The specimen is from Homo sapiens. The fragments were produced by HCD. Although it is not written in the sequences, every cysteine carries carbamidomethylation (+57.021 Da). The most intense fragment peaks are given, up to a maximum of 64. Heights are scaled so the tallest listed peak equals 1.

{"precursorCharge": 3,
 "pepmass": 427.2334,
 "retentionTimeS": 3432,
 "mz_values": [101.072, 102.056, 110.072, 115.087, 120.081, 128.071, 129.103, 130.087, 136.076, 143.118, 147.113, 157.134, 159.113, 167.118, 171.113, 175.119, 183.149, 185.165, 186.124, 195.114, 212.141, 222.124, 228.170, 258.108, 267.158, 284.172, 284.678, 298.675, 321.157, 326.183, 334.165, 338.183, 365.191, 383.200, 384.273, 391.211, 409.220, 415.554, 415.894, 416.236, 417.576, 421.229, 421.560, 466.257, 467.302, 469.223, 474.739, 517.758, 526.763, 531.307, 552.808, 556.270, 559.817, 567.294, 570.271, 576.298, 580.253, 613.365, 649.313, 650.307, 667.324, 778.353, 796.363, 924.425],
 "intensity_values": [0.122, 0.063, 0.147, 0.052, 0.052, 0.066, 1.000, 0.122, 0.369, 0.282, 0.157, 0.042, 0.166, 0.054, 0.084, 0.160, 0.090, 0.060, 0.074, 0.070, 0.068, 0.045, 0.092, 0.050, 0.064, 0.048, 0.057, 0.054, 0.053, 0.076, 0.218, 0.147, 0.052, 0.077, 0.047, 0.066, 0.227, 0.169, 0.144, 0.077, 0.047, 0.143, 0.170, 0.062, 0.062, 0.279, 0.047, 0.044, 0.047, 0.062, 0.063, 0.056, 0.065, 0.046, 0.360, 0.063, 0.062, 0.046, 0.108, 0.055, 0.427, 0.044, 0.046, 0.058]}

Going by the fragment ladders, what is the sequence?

At charge 3+, a precursor m/z of 427.2334 gives a neutral mass of 1278.678 Da.

In the y series, reading runs from the C-terminus and begins at water plus a proton (19.018):
y1 175.119: +156.101 = R
y2 338.183: +163.064 = Y
y3 469.223: +131.040 = M
y4 570.271: +101.048 = T
y5 667.324: +97.053 = P
y6 796.363: +129.039 = E
y7 924.425: +128.062 = Q
Subtract the last y ion from the whole peptide (MH+): 355.26 = a stretch that the mass alone does not identify

The b ladder begins at 1.007 (a proton) and is read from the N-terminus:
b2 228.170: +227.163 = a gap consistent with K + V
b? 613.365: +385.195 = a stretch that the mass alone does not identify

The complement of y 924.425 lies 128.10 from b 228.170: K

That gives <227.163>KQEPTMYR; these steps do not settle the rest.

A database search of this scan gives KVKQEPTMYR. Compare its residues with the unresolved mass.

227.163: KV, 227.163 by calculation
The whole peptide comes to 1278.675 Da, against 1278.678 measured.

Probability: 0.99
Ions assigned: {"667.324": "y_5", "136.076": "immonium Y", "570.271": "y_4", "469.223": "y_3", "334.165": "y_5^2+", "421.560": "parent-NH3^3+", "175.119": "y_1", "338.183": "y_2", "421.229": "parent-H2O^3+", "101.072": "immonium Q", "649.313": "y_5-H2O", "228.170": "b_2", "102.056": "immonium E", "576.298": "y_9^2+", "467.302": "b_4-NH3", "924.425": "y_7", "298.675": "b_5-NH3^2+", "321.157": "y_2-NH3", "258.108": "int. QE", "526.763": "y_8^2+", "613.365": "b_5", "796.363": "y_6", "567.294": "y_9-H2O^2+", "778.353": "y_6-H2O", "517.758": "y_8-H2O^2+"}